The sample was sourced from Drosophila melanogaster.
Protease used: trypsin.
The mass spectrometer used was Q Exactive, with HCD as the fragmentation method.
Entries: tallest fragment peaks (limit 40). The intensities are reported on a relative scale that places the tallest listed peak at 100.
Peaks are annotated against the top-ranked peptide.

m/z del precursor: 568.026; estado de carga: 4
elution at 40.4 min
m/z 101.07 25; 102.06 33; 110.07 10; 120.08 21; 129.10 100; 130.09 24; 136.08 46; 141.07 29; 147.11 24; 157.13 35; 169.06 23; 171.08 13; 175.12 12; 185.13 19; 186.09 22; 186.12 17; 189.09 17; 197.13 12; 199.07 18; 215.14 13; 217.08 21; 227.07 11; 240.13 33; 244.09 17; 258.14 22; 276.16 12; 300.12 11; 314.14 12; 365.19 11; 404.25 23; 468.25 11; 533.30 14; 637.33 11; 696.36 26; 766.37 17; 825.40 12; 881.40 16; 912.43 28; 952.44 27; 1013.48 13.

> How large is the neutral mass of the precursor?
Neutral mass = 4 × (m/z − 1.00728) = 2268.075 Da.

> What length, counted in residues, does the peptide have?
The peptide is 19 residues long.

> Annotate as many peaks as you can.
- y1-H2O, 129.10
- immonium Y, 136.08
- immonium E, 102.06
- y7, 912.43
- y5, 696.36
- immonium Q, 101.07
- y1, 147.11
- y1-NH3, 130.09
- y3, 404.25
- b2-NH3, 169.06
- b2, 186.09
- y2-H2O, 258.14
- y4, 533.30
- y8, 1013.48
- b3, 314.14
- y2, 276.16
- y6, 825.40

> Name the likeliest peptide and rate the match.
ANQIKDQIEDTTSEYEKEK, probability 0.99
Another precursor seems to contribute: ALADESEFVR/2 at m/z 568.78, with y1 175.12, b2 185.13, y5 637.33, y6 766.37, y7 881.40, y8 952.44